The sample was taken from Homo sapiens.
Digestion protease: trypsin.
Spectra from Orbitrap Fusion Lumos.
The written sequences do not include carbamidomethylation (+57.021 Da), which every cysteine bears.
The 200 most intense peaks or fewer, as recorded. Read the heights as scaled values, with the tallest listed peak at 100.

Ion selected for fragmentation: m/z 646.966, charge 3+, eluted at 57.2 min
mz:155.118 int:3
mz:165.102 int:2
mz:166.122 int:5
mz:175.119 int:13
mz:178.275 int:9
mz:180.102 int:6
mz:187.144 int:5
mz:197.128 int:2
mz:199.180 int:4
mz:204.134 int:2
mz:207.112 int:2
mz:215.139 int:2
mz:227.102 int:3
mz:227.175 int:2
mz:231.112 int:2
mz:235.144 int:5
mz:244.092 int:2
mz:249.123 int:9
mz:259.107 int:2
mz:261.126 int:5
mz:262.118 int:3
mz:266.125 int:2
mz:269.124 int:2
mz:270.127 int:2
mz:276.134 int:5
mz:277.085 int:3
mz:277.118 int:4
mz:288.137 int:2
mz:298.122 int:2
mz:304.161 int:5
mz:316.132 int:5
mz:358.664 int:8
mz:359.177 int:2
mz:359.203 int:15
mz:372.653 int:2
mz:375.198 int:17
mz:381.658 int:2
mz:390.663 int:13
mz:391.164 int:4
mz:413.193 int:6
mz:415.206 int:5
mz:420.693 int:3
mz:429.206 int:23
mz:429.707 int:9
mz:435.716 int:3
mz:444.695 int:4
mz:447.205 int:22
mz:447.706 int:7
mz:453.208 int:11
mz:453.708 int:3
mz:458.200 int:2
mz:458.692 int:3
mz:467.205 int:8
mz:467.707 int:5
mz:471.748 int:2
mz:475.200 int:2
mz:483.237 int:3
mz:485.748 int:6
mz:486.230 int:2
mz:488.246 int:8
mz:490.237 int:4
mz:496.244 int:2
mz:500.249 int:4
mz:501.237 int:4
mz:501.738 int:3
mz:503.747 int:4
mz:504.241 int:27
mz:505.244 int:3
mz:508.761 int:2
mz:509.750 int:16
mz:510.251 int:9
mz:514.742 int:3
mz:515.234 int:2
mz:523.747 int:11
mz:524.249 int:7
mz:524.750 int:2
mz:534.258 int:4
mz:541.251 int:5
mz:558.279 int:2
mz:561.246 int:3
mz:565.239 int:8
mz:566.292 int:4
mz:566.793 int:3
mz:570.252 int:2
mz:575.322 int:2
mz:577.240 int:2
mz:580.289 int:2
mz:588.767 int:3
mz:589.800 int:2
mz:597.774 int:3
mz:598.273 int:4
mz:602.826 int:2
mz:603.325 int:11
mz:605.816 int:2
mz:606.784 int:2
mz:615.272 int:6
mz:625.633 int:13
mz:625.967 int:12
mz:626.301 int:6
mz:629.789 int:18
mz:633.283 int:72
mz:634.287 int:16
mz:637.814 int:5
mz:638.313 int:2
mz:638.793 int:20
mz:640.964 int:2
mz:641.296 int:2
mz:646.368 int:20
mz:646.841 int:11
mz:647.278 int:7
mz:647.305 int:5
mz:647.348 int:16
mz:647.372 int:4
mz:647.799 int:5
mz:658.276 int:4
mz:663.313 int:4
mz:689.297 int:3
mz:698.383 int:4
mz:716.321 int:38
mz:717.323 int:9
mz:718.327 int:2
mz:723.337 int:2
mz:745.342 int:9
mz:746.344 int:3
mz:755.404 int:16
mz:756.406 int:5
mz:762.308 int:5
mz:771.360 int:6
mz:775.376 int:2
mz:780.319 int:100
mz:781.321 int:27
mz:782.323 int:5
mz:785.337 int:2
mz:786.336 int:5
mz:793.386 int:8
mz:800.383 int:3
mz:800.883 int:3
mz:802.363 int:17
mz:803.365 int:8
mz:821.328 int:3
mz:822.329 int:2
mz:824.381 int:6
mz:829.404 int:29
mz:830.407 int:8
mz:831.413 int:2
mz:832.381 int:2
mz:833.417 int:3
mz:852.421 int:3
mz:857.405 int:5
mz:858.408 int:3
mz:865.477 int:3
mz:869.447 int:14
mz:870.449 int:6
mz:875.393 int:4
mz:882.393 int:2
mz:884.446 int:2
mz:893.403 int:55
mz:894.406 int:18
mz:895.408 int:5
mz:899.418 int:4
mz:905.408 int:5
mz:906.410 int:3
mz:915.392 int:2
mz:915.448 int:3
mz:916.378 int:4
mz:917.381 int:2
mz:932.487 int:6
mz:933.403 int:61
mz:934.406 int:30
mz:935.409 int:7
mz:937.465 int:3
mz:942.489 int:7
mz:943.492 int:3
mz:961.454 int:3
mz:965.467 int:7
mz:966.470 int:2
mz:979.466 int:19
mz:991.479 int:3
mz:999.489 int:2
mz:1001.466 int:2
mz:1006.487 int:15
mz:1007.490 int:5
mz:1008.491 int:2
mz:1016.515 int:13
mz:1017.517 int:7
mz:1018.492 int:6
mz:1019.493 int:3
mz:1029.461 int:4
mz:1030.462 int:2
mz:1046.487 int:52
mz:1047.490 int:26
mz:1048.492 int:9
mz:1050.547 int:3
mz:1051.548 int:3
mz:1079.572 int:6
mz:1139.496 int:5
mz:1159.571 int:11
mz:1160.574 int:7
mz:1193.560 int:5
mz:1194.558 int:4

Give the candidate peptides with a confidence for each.
FQHQGFGMLLM[+15.9949]EEAER
Confidence: very strong

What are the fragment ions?
- 175.119: y1
- 304.161: y2
- 375.198: y3
- 504.241: y4
- 633.283: y5
- 780.319: y6
- 390.663: y6^2
- 893.403: y7
- 447.205: y7^2
- 1006.487: y8
- 503.747: y8^2
- 597.774: y10^2
- 832.381: y14^2
- 276.134: b2
- 413.193: b3
- 541.251: b4
- 598.273: b5
- 745.342: b6
- 802.363: b7
- 933.403: b8
- 467.205: b8^2
- 1046.487: b9
- 523.747: b9^2
- 1159.571: b10
- 580.289: b10^2
- 486.230: y4-18
- 615.272: y5-18
- 716.321: y6-64
- 762.308: y6-18
- 358.664: y6-64^2
- 381.658: y6-18^2
- 829.404: y7-64
- 875.393: y7-18
- 415.206: y7-64^2
- 942.489: y8-64
- 471.748: y8-64^2
- 588.767: y10-18^2
- 800.383: y14-64^2
- 259.107: b2-17
- 785.337: b7-17
- 915.392: b8-18
- 916.378: b8-17
- 458.200: b8-18^2
- 458.692: b8-17^2
- 1029.461: b9-17
- 514.742: b9-18^2
- 515.234: b9-17^2
- 905.408: a8
- 1018.492: a9
- 625.633: prec-64^3
- 640.964: prec-18^3
- 199.180: internal LL-28
- 227.175: internal LL
- 261.126: internal LM[+15.9949]
- 262.118: internal GFG
- 266.125: internal QH
- 277.085: internal M[+15.9949]E
- 391.164: y6^2 M+1
- 447.706: y7^2 M+1
- 467.707: b8^2 M+1
- 505.244: y4 M+1
- 524.249: b9^2 M+1
- 524.750: b9^2 M+2
- 625.967: prec-64^3 M+1
- 626.301: prec-64^3 M+2
- 634.287: y5 M+1
- 641.296: prec-18^3 M+1
- 717.323: y6-64 M+1
- 718.327: y6-64 M+2
- 746.344: b6 M+1
- 781.321: y6 M+1
- 782.323: y6 M+2
- 800.883: y14-64^2 M+1
- 803.365: b7 M+1
- 830.407: y7-64 M+1
- 831.413: y7-64 M+2
- 894.406: y7 M+1
- 895.408: y7 M+2
- 906.410: a8 M+1
- 917.381: b8-17 M+1
- 934.406: b8 M+1
- 935.409: b8 M+2
- 943.492: y8-64 M+1
- 1007.490: y8 M+1
- 1008.491: y8 M+2
- 1019.493: a9 M+1
- 1030.462: b9-17 M+1
- 1047.490: b9 M+1
- 1048.492: b9 M+2
- 1160.574: b10 M+1

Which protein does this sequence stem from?
Elongator complex protein 3 (ELP3, Q9H9T3), residues 492 to 507.

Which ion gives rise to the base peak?
m/z 780.319 represents y6, namely the last 6 residues (MEEAER), charge 1+.

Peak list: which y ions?
y1, y2, y3, y4, y5, y6, y7, y8, y10 and y14.